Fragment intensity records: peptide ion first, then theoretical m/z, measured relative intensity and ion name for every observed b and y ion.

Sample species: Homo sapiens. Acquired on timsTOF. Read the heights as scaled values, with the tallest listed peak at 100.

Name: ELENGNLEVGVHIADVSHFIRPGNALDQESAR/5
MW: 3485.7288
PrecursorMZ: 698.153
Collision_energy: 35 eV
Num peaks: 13
243.1339 34 b2
333.1881 58 y3
590.2892 71 y5
705.3162 49 y6
787.4077 100 y14^2
818.4003 36 y7
855.9371 43 y15^2
899.4532 49 y16^2
948.9874 87 y17^2
1006.5009 52 y18^2
1042.0194 61 y19^2
1098.5614 54 y20^2
1167.0909 78 y21^2

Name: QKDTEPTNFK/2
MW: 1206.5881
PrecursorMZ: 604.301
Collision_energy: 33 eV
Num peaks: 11
257.1608 75 b2
294.1812 76 y2
408.2242 49 y3
509.2718 75 y4
606.3246 100 y5
699.3308 52 b6
735.3672 42 y6
836.4149 41 y7
914.4214 54 b8
951.4418 55 y8
1079.5367 48 y9

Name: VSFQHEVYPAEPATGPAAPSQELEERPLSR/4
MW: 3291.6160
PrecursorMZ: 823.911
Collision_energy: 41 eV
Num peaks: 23
462.2347 38 b4
472.2878 54 y4
495.7376 98 b8^2
544.2640 100 b9^2
599.2936 66 b5
720.8757 69 y12^2
728.3362 91 b6
728.3488 42 b13^2
756.3943 44 y13^2
757.4315 79 y6
827.4046 97 b7
840.4392 50 y15^2
868.9500 61 y16^2
891.4283 41 b17^2
919.4738 43 y17^2
954.9923 66 y18^2
975.4733 46 b19^2
990.4680 69 b8
1003.5187 61 y19^2
1068.0400 74 y20^2
1158.5579 54 b10
1268.6031 52 b24^2
1287.6005 54 b11

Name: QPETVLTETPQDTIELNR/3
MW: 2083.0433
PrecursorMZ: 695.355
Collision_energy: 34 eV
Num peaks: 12
289.1619 34 y2
402.2459 62 y3
531.2885 74 y4
543.2829 100 y9^2
555.2773 75 b5
644.3726 46 y5
668.3614 31 b6
745.4203 69 y6
898.4517 46 b8
978.4996 41 y17^2
999.4993 22 b9
1085.5586 31 y9

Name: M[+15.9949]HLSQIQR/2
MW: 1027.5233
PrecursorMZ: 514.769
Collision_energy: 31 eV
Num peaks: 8
398.1856 35 b3
416.2616 29 y3
544.3202 28 y4
613.2762 20 b5
631.3522 100 y5
726.3604 22 b6
744.4363 22 y6
881.4952 15 y7

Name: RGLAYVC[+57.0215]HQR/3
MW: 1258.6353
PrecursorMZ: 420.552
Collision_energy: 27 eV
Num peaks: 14
303.1775 13 y2
327.2139 13 b3
398.2510 29 b4
431.7031 15 y6^2
440.2365 26 y3
561.3143 100 b5
600.2671 77 y4
660.3828 9 b6
699.3355 30 y5
820.4134 11 b7
862.3988 9 y6
933.4360 2 y7
957.4724 8 b8
1103.5415 9 y9

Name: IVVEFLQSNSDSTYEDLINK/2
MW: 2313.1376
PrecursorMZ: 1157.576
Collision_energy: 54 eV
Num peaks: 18
261.1557 64 y2
312.2282 62 b3
374.2398 48 y3
441.2708 90 b4
487.3239 36 y4
588.3392 53 b5
602.3508 100 y5
701.4232 44 b6
731.3934 88 y6
829.4818 77 b7
894.4567 46 y7
916.5139 22 b8
995.5044 61 y8
1082.5364 29 y9
1197.5634 71 y10
1284.5955 49 y11
1398.6383 22 y12
1485.6704 35 y13

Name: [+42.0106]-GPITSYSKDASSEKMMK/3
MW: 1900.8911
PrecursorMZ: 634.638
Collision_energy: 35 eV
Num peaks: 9
456.2199 97 y8^2
498.2558 100 b5
575.2748 97 b11^2
621.2969 72 y11^2
661.3192 46 b6
702.8285 72 y12^2
753.3633 97 y6
853.4104 9 y15^2
911.4325 69 y8

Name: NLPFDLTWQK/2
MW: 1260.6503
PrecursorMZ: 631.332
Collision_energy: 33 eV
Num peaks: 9
228.1343 66 b2
461.2507 53 y3
562.2984 42 y4
587.2824 100 b5
675.3824 79 y5
790.4094 50 y6
937.4778 92 y7
1034.5305 83 y8
1115.5520 23 b9